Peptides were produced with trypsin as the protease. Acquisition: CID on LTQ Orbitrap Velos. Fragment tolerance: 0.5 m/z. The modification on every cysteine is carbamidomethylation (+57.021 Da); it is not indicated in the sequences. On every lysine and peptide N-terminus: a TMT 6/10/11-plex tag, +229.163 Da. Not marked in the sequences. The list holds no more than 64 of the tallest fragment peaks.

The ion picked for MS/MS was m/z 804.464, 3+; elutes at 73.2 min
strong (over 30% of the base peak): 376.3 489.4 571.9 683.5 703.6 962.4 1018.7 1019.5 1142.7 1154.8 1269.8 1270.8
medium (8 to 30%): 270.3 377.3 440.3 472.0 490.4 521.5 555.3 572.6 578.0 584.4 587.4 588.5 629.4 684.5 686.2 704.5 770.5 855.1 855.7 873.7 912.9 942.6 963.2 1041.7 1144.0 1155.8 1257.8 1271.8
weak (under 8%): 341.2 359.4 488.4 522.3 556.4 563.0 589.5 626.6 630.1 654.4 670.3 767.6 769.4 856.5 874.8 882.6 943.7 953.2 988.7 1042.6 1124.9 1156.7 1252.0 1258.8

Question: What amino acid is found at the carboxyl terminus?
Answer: K (lysine).

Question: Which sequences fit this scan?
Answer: ALGLVSGDVLDPGDAVDVLK
Certainty: high, 99%

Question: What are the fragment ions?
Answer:
m/z 962.4: b18^2
m/z 571.9: y9^2
m/z 1269.8: b11
m/z 489.4: y2
m/z 703.6: y4
m/z 376.3: y1
m/z 1018.7: b19^2
m/z 1270.8: b11 isotope
m/z 1154.8: b10
m/z 683.5: b5
m/z 1142.7: y9
m/z 588.5: y3
m/z 942.6: b8
m/z 521.5: b9^2
m/z 855.1: b16^2
m/z 629.4: y10^2
m/z 704.5: y4 isotope
m/z 1155.8: b10 isotope
m/z 1041.7: b9
m/z 578.0: b10^2
m/z 490.4: y2 isotope
m/z 686.2: y11^2
m/z 1257.8: y10
m/z 873.7: y6
m/z 684.5: b5 isotope
m/z 912.9: b17^2
m/z 584.4: b4
m/z 472.0: b8^2
m/z 377.3: y1 isotope
m/z 1042.6: b9 isotope
m/z 943.7: b8 isotope
m/z 1258.8: y10 isotope
m/z 874.8: y6 isotope
m/z 589.5: y3 isotope
m/z 626.6: b11-H2O^2
m/z 988.7: y7
m/z 953.2: b18-H2O^2
m/z 359.4: y1-NH3

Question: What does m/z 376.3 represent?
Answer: The peak at m/z 376.3 comes from y1, that is, the last residue (K), charge 1+.

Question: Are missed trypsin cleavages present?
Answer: No.

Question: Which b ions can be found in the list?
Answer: b4, b5, b8, b9, b10, b11, b16, b17, b18 and b19.